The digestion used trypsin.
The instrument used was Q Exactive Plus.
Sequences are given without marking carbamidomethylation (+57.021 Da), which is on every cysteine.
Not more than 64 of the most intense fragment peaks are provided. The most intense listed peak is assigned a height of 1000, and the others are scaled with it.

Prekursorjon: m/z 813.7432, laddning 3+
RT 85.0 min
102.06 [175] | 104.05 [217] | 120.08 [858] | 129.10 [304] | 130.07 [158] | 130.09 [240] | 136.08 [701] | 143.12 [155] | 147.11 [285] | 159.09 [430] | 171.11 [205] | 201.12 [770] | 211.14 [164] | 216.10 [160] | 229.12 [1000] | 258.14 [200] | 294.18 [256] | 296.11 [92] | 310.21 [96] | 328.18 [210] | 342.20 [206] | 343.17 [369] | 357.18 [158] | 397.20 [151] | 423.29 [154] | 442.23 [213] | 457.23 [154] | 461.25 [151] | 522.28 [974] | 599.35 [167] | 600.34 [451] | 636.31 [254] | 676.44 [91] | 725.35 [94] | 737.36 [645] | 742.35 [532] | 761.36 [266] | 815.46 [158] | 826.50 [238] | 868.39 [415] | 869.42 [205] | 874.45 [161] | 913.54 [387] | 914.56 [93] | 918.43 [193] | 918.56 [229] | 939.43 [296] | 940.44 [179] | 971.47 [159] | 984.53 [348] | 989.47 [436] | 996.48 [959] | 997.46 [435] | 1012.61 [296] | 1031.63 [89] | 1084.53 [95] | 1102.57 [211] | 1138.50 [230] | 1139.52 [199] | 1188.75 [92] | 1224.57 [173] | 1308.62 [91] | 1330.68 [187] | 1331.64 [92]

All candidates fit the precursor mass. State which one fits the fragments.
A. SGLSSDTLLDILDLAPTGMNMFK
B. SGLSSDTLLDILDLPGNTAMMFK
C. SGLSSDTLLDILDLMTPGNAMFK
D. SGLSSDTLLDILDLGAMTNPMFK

D (SGLSSDTLLDILDLGAMTNPMFK). Matching the b and y ions to the spectrum gives 10 for A, 10 for B, 10 for C and 14 for D.

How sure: 0.99
Annotated peaks: 104.05 is Imm-M, 120.08 is Imm-F, 129.10 is y1-H2O, 130.09 is y1-NH3, 147.11 is y1, 258.14 is b3, 294.18 is y2, 342.20 is internal LLD, 357.18 is internal DLGA, 522.28 is y4, 636.31 is y5, 737.36 is y6, 761.36 is b8, 874.45 is b9, 939.43 is y8, 971.47 is b10-H2O, 989.47 is b10, 996.48 is y9, 1084.53 is b11-H2O, 1102.57 is b11, 1224.57 is y11, 1330.68 is b13